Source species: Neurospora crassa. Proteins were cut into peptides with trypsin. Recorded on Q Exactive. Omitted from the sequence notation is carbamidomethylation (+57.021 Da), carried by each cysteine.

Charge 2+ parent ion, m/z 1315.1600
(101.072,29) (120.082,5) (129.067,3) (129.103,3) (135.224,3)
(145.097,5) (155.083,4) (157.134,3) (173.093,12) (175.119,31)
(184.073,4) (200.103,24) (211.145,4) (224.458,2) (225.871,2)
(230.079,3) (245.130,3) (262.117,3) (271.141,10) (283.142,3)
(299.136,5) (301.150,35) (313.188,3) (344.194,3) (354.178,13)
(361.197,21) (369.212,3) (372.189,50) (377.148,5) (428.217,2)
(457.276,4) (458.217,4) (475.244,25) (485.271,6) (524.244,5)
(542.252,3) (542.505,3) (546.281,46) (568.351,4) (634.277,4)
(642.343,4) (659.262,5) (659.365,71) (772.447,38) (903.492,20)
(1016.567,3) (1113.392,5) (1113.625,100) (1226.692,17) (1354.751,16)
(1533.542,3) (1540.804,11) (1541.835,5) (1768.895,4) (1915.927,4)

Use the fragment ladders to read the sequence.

The uncharged mass of the precursor at m/z 1315.1600 (2+) is 2628.305 Da.

y ions read from the C-terminal end; the starting point is water plus a proton (19.018):
y1 175.119: +156.101 = R
y2 361.197: +186.078 = W
y3 475.244: +114.047 = N
y4 546.281: +71.037 = A
y5 659.365: +113.084 = L/I
y6 772.447: +113.082 = L/I
y7 903.492: +131.045 = M
y8 1016.567: +113.075 = L/I
y9 1113.625: +97.058 = P
y10 1226.692: +113.067 = L/I
y11 1354.751: +128.059 = Q
y13 1540.804: +186.053 = possibly A + D, or E + G
y15 1768.895: +228.091 = possibly M + P, or N + N
Subtract the last y ion from the whole peptide (MH+): 860.42 = a gap that this step does not resolve

b-ion series, N-terminus onward, starting at 1.007 (a proton):
b2 173.093: +172.086 = possibly A + T
b3 301.150: +128.057 = Q
b4 372.189: +71.039 = A
b5 485.271: +113.082 = L/I

b 485.271 plus y 1768.895 differs from the neutral mass plus two protons by 376.15 = a gap that this step does not resolve

Reading, N- to C-terminus: <gap 172.086>QAL<gap 376.15><gap 228.091><gap 186.053>QLPLMLLANWR (unresolved stretches are given as masses). Mass does not tell L from I, so L stands for either.

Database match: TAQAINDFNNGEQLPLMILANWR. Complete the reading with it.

172.086 = TA (calculated 172.085)
376.15 = NDF (calculated 376.138)
228.091 = NN (calculated 228.086)
186.053 = GE (calculated 186.064)
Its calculated mass is 2628.312 Da, and the precursor gives 2628.305.

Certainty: 99%
Assignments: 101.072 is immonium Q, 120.082 is immonium F, 145.097 is a2, 155.083 is b2-H2O, 173.093 is b2, 175.119 is y1, 200.103 is int AQ, 211.145 is int LP, 230.079 is int ND, 245.130 is int LM, 262.117 is int FN, 271.141 is int AQA, 283.142 is b3-H2O, 301.150 is b3, 313.188 is int QAI, 344.194 is a4, 354.178 is b4-H2O, 361.197 is y2, 372.189 is b4, 377.148 is int NDF, 428.217 is int GEQL, 457.276 is a5, 458.217 is y3-NH3, 475.244 is y3, 485.271 is b5, 546.281 is y4, 568.351 is int PLMIL, 642.343 is y5-NH3, 659.365 is y5, 772.447 is y6, 903.492 is y7, 1016.567 is y8, 1113.625 is y9, 1226.692 is y10, 1354.751 is y11, 1540.804 is y13, 1768.895 is y15